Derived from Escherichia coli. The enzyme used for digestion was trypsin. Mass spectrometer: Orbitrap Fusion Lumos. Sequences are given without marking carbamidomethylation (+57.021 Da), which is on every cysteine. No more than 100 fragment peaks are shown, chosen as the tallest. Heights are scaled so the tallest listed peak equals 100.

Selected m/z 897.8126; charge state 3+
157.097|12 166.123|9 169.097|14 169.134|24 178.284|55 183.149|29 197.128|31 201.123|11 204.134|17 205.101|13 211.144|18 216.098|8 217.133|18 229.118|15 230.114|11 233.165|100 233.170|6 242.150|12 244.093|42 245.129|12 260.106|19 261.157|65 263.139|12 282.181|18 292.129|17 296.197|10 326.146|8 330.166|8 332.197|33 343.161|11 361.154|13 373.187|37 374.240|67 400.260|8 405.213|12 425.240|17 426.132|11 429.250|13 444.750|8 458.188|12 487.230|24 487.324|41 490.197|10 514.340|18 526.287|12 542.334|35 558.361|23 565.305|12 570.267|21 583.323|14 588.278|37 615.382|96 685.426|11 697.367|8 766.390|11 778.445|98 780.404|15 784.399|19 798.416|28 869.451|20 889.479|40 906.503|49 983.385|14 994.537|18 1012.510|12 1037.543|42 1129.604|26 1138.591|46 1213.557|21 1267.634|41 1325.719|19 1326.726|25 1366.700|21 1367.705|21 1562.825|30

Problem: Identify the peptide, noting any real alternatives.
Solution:
#1 FIAPLPFQNTPVVETMQYGALLGGK (confidence 0.99)

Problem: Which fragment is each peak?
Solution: int(AP) at 169.097 | int(PV-CO) at 169.134 | int(PL-CO) at 183.149 | int(PV) at 197.128 | int(VE-CO) at 201.123 | y_2 at 204.134 | int(PL) at 211.144 | int(NT) at 216.098 | int(PF-CO) at 217.133 | int(VE) at 229.118 | a_2 at 233.165 | int(GAL) at 242.150 | int(PF) at 245.129 | int(MQ) at 260.106 | b_2 at 261.157 | int(IAP) at 282.181 | int(QY) at 292.129 | int(PVV) at 296.197 | int(VET) at 330.166 | b_3 at 332.197 | int(TMQ) at 361.154 | int(PFQ) at 373.187 | y_4 at 374.240 | int(YGAL) at 405.213 | int(PVVE) at 425.240 | b_4 at 429.250 | int(PFQN) at 487.230 | y_5 at 487.324 | int(ETMQ) at 490.197 | a_5 at 514.340 | int(PVVET) at 526.287 | b_5 at 542.334 | y_6 at 558.361 | int(PLPFQ) at 583.323 | int(PFQNT) at 588.278 | y_7 at 615.382 | int(PLPFQN) at 697.367 | y_8 at 778.445 | y_9 at 906.503 | y_10 at 1037.543 | b_10 at 1129.604 | y_11 at 1138.591 | y_12 at 1267.634 | b_12 at 1325.719 | b_12 iso1 at 1326.726 | y_13 at 1366.700 | y_13 iso1 at 1367.705 | y_15 at 1562.825

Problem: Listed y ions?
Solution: y2, y4, y5, y6, y7, y8, y9, y10, y11, y12, y13 and y15.

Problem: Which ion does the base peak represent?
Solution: That peak, m/z 233.165, is a_2: the first 2 residues (FI), charge 1+, minus CO.

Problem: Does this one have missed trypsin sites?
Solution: It has none.

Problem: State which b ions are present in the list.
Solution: b2, b3, b4, b5, b10 and b12.